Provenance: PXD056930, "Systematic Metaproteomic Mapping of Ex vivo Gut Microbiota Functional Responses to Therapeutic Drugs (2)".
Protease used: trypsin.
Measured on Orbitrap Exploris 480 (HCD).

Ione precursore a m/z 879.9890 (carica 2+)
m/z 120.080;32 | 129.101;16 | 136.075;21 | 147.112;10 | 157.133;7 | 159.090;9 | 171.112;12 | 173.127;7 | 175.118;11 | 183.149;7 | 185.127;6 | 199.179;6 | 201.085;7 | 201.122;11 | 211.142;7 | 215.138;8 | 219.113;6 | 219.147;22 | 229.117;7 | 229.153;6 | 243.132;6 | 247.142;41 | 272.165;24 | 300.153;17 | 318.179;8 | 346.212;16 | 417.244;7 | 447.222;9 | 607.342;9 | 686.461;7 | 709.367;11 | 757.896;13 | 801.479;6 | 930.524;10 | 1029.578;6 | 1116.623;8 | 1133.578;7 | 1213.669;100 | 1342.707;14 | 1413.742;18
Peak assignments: 120.080 = immonium F | 157.133 = internal IA-CO | 171.112 = internal VA | 175.118 = y1 | 185.127 = internal IA | 201.085 = internal AE | 201.122 = internal VE-CO | 215.138 = internal TI | 219.147 = a2 | 229.117 = internal VE | 247.142 = b2 | 300.153 = internal VAE | 318.179 = internal FVA | 346.212 = b3 | 417.244 = b4 | 447.222 = internal FVAE | 607.342 = y11++ | 686.461 = y6 | 801.479 = y7 | 930.524 = y8 | 1029.578 = y9 | 1116.623 = y10 | 1213.669 = y11 | 1342.707 = y12 | 1413.742 = y13
Peptide call: VFVAEPSVEDTIAILR [99%]
Mods: none | Chemical formula: C80H131N19O25 | Cleavages seen: 10 of 15